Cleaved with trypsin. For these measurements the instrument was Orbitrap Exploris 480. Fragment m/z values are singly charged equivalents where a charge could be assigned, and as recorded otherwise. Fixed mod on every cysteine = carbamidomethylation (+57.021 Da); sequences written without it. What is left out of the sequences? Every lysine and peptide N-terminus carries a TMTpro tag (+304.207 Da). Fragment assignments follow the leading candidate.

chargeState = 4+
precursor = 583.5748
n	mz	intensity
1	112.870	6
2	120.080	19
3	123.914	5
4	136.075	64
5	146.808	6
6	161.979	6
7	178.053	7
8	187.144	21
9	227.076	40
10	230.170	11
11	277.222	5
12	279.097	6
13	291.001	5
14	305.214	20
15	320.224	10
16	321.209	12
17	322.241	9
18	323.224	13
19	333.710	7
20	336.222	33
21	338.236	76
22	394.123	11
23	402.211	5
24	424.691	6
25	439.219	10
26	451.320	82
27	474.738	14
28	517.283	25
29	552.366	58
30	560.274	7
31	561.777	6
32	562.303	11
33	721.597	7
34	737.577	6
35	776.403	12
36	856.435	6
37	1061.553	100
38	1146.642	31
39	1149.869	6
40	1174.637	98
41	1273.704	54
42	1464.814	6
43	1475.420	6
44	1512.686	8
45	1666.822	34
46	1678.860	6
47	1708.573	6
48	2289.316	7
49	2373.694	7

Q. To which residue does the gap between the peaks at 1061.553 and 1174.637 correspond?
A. Observed difference: 113.084. Matching residue: leucine or isoleucine (L/I). Residue mass: 113.084.

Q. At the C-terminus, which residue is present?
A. The residue is lysine (K).

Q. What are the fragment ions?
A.
451.320 → y1 +K
552.366 → y2 +T
439.219 → b5²⁺
474.738 → b6²⁺ +A
1061.553 → b7 +L
1174.637 → b8 +I
1273.704 → b9 +V
776.403 → b11²⁺ +YD
1666.822 → b12 +D
1146.642 → a8
279.097 → internal YD
394.123 → internal YDD
136.075 → imm(Y)
305.214 → tag ion

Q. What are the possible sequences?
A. DRGEDALIVYDDLTK, very strong

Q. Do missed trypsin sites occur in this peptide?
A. missed=1; after R2.

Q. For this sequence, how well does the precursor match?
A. The calculated m/z equals 583.5726; accordingly, the error equals +3.7 ppm.

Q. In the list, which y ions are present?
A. y1 and y2.

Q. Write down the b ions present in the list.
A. b5, b6, b7, b8, b9, b11 and b12.